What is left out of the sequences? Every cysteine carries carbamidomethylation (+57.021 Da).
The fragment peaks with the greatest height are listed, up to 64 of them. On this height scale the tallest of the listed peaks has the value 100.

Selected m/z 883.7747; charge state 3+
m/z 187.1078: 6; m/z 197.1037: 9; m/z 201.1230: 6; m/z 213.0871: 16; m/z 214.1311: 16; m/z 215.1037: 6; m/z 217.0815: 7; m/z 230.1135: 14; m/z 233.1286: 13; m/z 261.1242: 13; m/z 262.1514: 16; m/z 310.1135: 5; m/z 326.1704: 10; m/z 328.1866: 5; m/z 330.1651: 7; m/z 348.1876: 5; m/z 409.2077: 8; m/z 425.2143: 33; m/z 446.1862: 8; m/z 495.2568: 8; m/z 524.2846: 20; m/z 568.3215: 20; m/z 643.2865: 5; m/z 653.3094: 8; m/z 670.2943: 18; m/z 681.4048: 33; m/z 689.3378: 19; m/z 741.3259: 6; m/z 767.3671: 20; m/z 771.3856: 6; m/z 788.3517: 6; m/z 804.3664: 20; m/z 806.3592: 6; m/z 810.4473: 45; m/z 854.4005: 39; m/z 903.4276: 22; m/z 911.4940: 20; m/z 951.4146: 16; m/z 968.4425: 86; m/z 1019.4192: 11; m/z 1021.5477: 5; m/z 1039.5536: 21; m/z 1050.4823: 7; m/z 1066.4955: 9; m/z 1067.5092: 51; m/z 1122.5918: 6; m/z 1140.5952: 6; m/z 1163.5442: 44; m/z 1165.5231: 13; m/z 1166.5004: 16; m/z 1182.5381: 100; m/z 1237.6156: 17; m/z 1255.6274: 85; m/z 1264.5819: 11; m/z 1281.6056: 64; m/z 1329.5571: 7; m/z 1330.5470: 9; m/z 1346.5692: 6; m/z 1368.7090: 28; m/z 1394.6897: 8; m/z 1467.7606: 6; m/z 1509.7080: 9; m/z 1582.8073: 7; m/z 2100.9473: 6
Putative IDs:
* GRPGTVIETQTDIVDVNSNEVYSR 99%
Modifications: none | Chemical formula: C111H181N33O42 | Monoisotopic mass: 2648.3042 Da | Error: -0.7 ppm | Matched intensity: 74% | Bond coverage: 17 of 23 | Order taken from the database: G1-R2, P3-V6, N19-E20, S23-R24
Peaks accounted for:
262.1514 y2
425.2143 y3
524.2846 y4
767.3671 y6
854.4005 y7
968.4425 y8
1067.5092 y9
1182.5381 y10
1281.6056 y11
1394.6897 y12
1509.7080 y13
214.1311 b2
568.3215 b6
681.4048 b7
810.4473 b8
911.4940 b9
1039.5536 b10
1140.5952 b11
1255.6274 b12
1368.7090 b13
1582.8073 b15
951.4146 y8-17
1050.4823 y9-17
1264.5819 y11-17
689.3378 y12-17(2+)
197.1037 b2-17
1021.5477 b10-18
1122.5918 b11-18
1237.6156 b12-18
187.1078 int VD-28
201.1230 int TV
215.1037 int VD
217.0815 int TD
230.1135 int TQ
328.1866 int DIV
330.1651 int TDI
446.1862 int TQTD

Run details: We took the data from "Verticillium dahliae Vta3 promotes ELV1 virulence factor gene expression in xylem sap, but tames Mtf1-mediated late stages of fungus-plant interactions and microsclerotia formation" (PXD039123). The specimen is from Verticillium dahliae JR2. Conditions of this sample: strain: JR2; material: mycelium; medium: potato dextrose medium; time: 5 days growth; extract: GFP-Trap pull-down eluate. Enzyme used for proteolysis: trypsin. Recorded on Q Exactive HF. Charge deconvolution was applied to those fragments whose charge was readable.